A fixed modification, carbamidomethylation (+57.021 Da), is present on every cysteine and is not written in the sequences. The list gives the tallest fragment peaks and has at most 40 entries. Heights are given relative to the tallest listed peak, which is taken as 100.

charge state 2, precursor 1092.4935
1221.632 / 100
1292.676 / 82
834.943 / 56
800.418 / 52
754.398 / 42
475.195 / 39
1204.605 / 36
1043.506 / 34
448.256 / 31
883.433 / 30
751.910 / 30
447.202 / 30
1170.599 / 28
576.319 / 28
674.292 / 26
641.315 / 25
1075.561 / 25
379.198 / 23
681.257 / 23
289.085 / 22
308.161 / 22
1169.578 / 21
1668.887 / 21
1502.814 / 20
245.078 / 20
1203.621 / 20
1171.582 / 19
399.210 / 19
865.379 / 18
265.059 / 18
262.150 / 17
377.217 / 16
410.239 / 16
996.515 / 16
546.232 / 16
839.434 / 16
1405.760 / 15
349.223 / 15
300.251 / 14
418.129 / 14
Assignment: (+42.01)-MDEPS(+79.97)PLAQPLELNQHSR
Confidence: high
Chemical formula: C89H143N26O34PS; Calculated mass: 2182.9718 Da; Precursor error: +0.3 ppm; Share of listed intensity explained: 72%; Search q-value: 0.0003; Stretches of unproven order: M1-D2, P4-S5, Q9-P10, N14-Q15, S17-R18
Assigned peaks:
1221.632 / 100 y10
1292.676 / 82 y11
834.943 / 56 y15-H3PO4++
800.418 / 52 none
754.398 / 42 y6
475.195 / 39 internal PS(+79.97)PL
1204.605 / 36 y10-NH3
1043.506 / 34 prec-H3PO4++
448.256 / 31 none
883.433 / 30 y7
751.910 / 30 y13++
447.202 / 30 none
1170.599 / 28 none
576.319 / 28 none
674.292 / 26 internal PS(+79.97)PLAQ
641.315 / 25 y5
1075.561 / 25 y9-H2O
379.198 / 23 none
681.257 / 23 b6-H3PO4
289.085 / 22 b2
308.161 / 22 none
1169.578 / 21 none
1668.887 / 21 y15-H3PO4
1502.814 / 20 y13
245.078 / 20 internal DE
1203.621 / 20 y10-H2O
1171.582 / 19 none
399.210 / 19 y3
865.379 / 18 b8-H3PO4
265.059 / 18 internal PS(+79.97)
262.150 / 17 y2
377.217 / 16 none
410.239 / 16 internal PLAQ
996.515 / 16 y8
546.232 / 16 internal PS(+79.97)PLA
839.434 / 16 none
1405.760 / 15 y12
349.223 / 15 none
300.251 / 14 none
418.129 / 14 b3

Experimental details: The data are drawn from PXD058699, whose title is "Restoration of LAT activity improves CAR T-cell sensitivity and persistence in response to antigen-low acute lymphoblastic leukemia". Derived from Homo sapiens. Conditions of this sample: strain: Jurkat (CD22BBz CAR clone) co-incubated with NALM6; material: cells; time: 15 min co-incubation; extract: phosphopeptides (TiO2 and Fe-NTA enrichment); fraction: high pH fraction 5. Enzyme: trypsin. Spectra were recorded on Q Exactive HF-X using HCD fragmentation.